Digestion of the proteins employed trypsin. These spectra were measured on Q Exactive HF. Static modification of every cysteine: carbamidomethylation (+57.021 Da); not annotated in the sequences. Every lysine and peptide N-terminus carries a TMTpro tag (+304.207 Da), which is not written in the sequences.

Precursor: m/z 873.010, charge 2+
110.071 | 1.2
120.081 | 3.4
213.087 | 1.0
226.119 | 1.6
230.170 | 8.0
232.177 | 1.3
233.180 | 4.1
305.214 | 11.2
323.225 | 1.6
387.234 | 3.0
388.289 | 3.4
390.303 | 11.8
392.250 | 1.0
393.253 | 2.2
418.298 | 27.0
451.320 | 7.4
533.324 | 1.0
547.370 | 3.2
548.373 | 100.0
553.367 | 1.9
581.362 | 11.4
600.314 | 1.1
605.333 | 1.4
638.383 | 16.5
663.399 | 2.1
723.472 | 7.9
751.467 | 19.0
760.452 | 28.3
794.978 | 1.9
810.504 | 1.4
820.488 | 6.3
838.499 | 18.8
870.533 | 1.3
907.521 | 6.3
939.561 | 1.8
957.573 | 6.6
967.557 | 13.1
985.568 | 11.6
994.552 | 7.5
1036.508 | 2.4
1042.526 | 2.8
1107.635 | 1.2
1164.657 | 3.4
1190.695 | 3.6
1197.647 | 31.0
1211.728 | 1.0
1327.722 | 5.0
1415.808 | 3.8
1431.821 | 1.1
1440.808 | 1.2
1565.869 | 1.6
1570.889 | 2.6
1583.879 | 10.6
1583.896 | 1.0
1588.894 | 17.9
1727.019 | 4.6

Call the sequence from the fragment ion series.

The precursor, m/z 873.010 with charge state 2+, has neutral mass 1744.005 Da.

y series, read from the C-terminus, beginning at water plus a proton (19.018):
y1 451.320: +432.302 = K(+304.21)
y2 548.373: +97.053 = P
y3 663.399: +115.026 = D
y4 760.452: +97.053 = P
y5 907.521: +147.069 = F
y6 994.552: +87.031 = S
y7 1107.635: +113.083 = L/I
y8 1164.657: +57.022 = G
y9 1327.722: +163.065 = Y
Last y ion to whole peptide (MH+): 417.29 = L/I with the terminal +304.21

The b ions, taken from the N-terminus, build up from a proton (1.007):
b1 418.298: +417.291 = L/I with the terminal +304.21
b2 581.362: +163.064 = Y
b3 638.383: +57.021 = G
b4 751.467: +113.084 = L/I
b5 838.499: +87.032 = S
b6 985.568: +147.069 = F
b8 1197.647: +212.079 = a gap consistent with D + P
Between the last b ion and the whole peptide (MH+ - H2O): 529.36 = a gap consistent with K(+304.21) + P

With a calculated mass of 1744.006 Da, IYGISFPDPK is the matched peptide. The ladders do not distinguish L from I.

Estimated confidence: 0.99
Fragment ions:
mz,ion
120.081,immonium F
213.087,internal PD
305.214,whole tag
390.303,a1
418.298,b1
451.320,y1
548.373,y2
553.367,a2
581.362,b2
638.383,b3
663.399,y3
723.472,a4
751.467,b4
760.452,y4
810.504,a5
820.488,b5-H2O
838.499,b5
907.521,y5
957.573,a6
967.557,b6-H2O
985.568,b6
994.552,y6
1107.635,y7
1164.657,y8
1197.647,b8
1327.722,y9